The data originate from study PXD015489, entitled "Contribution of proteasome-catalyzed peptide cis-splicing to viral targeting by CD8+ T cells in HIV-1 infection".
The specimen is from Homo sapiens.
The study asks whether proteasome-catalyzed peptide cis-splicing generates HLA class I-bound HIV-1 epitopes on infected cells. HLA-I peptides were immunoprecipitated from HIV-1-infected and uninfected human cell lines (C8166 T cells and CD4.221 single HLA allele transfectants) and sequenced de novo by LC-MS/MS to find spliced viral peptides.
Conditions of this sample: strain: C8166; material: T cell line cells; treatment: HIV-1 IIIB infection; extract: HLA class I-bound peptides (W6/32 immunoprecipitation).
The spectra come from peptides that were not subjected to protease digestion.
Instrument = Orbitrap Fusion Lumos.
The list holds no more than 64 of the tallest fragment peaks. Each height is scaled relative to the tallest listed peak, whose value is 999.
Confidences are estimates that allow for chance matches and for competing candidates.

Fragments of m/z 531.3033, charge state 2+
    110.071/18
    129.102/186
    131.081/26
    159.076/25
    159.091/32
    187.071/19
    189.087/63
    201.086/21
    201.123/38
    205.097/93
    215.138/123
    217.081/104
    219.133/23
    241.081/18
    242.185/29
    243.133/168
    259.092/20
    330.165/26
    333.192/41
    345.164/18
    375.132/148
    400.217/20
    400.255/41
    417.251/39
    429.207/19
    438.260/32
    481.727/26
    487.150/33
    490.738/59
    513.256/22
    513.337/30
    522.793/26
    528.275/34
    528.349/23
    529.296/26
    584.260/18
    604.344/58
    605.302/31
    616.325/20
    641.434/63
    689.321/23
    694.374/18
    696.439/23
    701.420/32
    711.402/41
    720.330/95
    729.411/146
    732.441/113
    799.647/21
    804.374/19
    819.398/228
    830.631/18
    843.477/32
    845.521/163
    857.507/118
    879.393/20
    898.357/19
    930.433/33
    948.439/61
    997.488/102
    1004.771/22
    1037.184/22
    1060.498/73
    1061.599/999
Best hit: SEIKASLKW [99%]
Molecular formula: C49H80N12O14 | Precursor mass error: +0.3 ppm | Cleavages seen: 7 of 8 | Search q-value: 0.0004 | From protein: Vacuolar-sorting protein SNF8 (SNF8, Q96H20) | Position in protein: 196-204 | Protein's organism: Homo sapiens | Measured neutral mass: 1060.592 Da | Residues the ladder does not order: S1-E2
Fragment matches: 159.09: W immonium, 189.09: a2, 205.10: y1, 217.08: b2, 330.17: b3, 333.19: y2, 400.26: int(IKAS), 522.79: precursor-NH3^2+, 529.30: b5, 604.34: y5, 616.33: b6, 701.42: a7, 711.40: b7-H2O, 729.41: b7, 732.44: y6, 845.52: y7, 857.51: b8, 1061.60: precursor